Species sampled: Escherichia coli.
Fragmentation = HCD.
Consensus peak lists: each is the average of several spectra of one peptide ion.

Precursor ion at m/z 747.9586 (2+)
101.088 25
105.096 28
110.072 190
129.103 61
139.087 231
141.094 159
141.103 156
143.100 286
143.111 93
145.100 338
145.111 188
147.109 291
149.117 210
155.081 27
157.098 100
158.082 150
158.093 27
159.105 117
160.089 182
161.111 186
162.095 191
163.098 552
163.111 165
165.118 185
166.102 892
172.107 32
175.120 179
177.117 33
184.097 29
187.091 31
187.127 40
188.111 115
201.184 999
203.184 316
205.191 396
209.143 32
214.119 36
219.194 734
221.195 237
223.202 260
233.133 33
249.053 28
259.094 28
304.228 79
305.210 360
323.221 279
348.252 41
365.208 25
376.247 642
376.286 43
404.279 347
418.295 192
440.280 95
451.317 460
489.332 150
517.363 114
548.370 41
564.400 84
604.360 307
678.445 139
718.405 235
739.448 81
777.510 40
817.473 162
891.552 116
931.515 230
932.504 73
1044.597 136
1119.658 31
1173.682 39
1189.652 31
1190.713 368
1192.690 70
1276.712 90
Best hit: [iTRAQ8plex]-ALDNVNLK[iTRAQ8plex], likely, 65%; [iTRAQ8plex]-ALDNVNIK[iTRAQ8plex], unlikely, 35%
Peak labels for the leading candidate: 305.210: intact tag, 348.252: a1, 376.247: b1, 451.317: y1, 489.332: b2, 564.400: y2, 604.360: b3, 678.445: y3, 718.405: b4, 739.448: p-NH3^2, 777.510: y4, 817.473: b5, 891.552: y5, 931.515: b6, 932.504: b6+i, 1044.597: b7, 1119.658: y7